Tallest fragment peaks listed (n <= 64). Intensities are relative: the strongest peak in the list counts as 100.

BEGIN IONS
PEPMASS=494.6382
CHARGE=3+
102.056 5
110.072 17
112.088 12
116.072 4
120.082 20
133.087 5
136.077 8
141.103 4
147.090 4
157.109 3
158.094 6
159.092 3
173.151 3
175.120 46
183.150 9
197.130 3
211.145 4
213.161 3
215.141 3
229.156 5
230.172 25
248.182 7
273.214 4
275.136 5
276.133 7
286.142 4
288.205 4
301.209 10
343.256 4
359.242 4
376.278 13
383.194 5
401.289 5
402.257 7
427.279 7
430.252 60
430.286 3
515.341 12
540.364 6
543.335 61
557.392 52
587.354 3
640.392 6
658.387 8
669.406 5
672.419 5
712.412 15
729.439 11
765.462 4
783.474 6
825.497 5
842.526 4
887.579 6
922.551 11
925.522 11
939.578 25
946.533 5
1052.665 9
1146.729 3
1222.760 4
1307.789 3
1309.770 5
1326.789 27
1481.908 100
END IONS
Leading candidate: (tmt)-AEIPLGDILRR (confidence 0.99)
Molecular formula: C63[13C]4H117N18[15N]O18
Precursor error: -0.1 ppm
Intensity explained: 72%
Protein match: NAD(P)H-quinone oxidoreductase (H16_A1046, Q0KCT3)
Residues: 254-264
Taxon: Cupriavidus necator
Precursor neutral mass: 1480.893 Da
Order taken from the database: I8-R10
Ions assigned:
m/z 175.120: y1
m/z 557.392: y4
m/z 672.419: y5
m/z 729.439: y6
m/z 842.526: y7
m/z 939.578: y8
m/z 1052.665: y9
m/z 301.209: b1
m/z 430.252: b2
m/z 543.335: b3
m/z 640.392: b4
m/z 925.522: b7
m/z 1307.789: b10
m/z 157.109: y1-H2O
m/z 158.094: y1-NH3
m/z 427.279: y3-NH3
m/z 540.364: y4-NH3
m/z 712.412: y6-NH3
m/z 825.497: y7-NH3
m/z 922.551: y8-NH3
m/z 273.214: a1
m/z 402.257: a2
m/z 515.341: a3
m/z 1481.908: parent
m/z 183.150: internal-IP-CO
m/z 211.145: internal-IP
m/z 286.142: internal-LGD
m/z 383.194: internal-PLGD
m/z 102.056: immonium E
m/z 112.088: immonium R-NH3
m/z 230.172: whole tag

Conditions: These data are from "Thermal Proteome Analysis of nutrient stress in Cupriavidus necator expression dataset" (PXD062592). The sample originates from Cupriavidus necator H16. Conditions of this sample: strain: H16; material: cells. Digestion: trypsin. Run on Q Exactive. Processing: isotope clusters collapsed and converted to charge 1; other peaks left as measured.